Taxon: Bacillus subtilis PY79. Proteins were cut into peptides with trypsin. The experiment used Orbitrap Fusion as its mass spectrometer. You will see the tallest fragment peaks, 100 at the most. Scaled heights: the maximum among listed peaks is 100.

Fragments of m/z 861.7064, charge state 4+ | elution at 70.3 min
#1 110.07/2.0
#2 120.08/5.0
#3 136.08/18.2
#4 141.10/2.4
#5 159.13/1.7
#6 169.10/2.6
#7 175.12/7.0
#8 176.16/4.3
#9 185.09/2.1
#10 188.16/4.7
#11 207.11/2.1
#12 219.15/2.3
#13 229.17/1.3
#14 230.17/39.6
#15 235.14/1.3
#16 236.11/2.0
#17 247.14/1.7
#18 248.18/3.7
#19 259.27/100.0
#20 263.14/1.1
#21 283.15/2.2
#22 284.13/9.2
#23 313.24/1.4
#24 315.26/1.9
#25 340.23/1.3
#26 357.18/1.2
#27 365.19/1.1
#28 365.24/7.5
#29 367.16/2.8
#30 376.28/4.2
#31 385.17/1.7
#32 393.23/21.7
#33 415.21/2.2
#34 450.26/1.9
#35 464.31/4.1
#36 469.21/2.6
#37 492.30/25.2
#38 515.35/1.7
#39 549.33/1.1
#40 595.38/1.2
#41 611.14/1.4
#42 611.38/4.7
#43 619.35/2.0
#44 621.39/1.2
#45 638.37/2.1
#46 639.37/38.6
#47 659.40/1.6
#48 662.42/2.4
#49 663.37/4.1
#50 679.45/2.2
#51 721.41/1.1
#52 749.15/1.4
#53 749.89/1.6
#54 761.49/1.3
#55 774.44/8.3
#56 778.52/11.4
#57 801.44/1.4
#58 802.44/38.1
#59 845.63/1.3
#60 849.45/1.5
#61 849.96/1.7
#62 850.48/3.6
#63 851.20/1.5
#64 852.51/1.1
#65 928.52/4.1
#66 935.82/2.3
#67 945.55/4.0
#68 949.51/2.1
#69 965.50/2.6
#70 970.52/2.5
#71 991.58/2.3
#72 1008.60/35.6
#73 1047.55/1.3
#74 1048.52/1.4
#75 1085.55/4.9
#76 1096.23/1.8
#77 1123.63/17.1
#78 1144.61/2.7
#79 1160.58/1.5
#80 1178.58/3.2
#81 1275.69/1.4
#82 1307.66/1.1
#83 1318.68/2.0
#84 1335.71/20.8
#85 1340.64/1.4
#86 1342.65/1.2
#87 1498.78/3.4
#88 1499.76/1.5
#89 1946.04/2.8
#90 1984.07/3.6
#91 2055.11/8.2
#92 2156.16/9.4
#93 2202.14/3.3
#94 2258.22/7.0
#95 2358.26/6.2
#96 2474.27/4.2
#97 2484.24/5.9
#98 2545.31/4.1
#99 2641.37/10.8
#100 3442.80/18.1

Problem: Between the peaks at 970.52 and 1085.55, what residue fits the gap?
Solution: The spacing comes out at 115.03. That corresponds to aspartate (D), residue mass 115.03.

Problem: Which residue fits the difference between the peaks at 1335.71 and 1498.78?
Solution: The residue matching the gap of 163.07 is tyrosine (Y), residue mass 163.06.

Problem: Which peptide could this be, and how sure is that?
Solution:
#1 (tmt)-YVFYPADTTTAEK(tmt)YPDDTEVFK(tmt)R	0.99

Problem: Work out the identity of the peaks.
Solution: intact tag (230.17) | b3 (639.37) | b4 (802.44) | y6 (1008.60) | b2 (492.30) | b1 (393.23) | y9 (1335.71) | Y immonium (136.08) | y7 (1123.63) | y4 (778.52) | int PAD (284.13) | a4 (774.44) | a1 (365.24) | y15 (2258.22) | y1 (175.12) | F immonium (120.08) | b7 (1085.55) | a3 (611.38) | y17 (2474.27) | a2 (464.31) | y11^2 (928.52) | y18 (2545.31) | y10 (1498.78) | b13 (1946.04) | int PA (169.10) | b6 (970.52) | int PA-CO (141.10) | y3-NH3 (662.42) | int VF-CO (219.15) | y6-NH3 (991.58) | y20^3 (935.82) | y3 (679.45) | y9-NH3 (1318.68) | y11^3 (619.35) | int VF (247.14) | y2-NH3 (515.35) | int PADT (385.17) | int TAEK(tmt) (659.40) | y10^2 (749.89) | y4-NH3 (761.49) | y3^2 (340.23) | int AEK(tmt)Y (721.41)

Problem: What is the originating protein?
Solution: Uncharacterized lipoprotein YerH (yerH, O34629), residues 280 to 302.